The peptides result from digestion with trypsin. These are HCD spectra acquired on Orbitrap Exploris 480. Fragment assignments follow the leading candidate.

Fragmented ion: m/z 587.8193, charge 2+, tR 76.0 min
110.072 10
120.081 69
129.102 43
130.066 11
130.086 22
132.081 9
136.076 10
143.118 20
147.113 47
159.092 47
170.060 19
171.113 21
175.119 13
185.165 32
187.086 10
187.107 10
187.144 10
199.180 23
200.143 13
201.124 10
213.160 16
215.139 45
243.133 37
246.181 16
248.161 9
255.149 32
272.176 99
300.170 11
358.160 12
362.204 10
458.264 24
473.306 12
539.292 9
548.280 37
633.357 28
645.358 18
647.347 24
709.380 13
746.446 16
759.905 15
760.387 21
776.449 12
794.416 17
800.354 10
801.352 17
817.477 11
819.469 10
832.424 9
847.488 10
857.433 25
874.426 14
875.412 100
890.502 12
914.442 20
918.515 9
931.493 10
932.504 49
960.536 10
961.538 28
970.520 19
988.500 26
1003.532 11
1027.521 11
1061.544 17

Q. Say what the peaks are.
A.
- y1 +K, 147.113
- y4 +ASG, 362.204
- y7 +SAI, 633.357
- y8 +I, 746.446
- y9 +A, 817.477
- y10 +D, 932.504
- y11 +E, 1061.544
- b2 +IE, 243.133
- b3 +D, 358.160
- y1-H2O, 129.102
- y1-NH3, 130.086
- y2-NH3, 187.107
- y5-NH3, 458.264
- a2, 215.139

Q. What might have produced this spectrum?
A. IEDAISAIASGK
Confidence: 99%
Probable second peptide in the scan: KTQLVGDDLFVTNSAR, 3+, precursor 588.65. Ions: y1 175.119, y5 548.280, y6 647.347, y7 794.416, b8 857.433, b9 970.520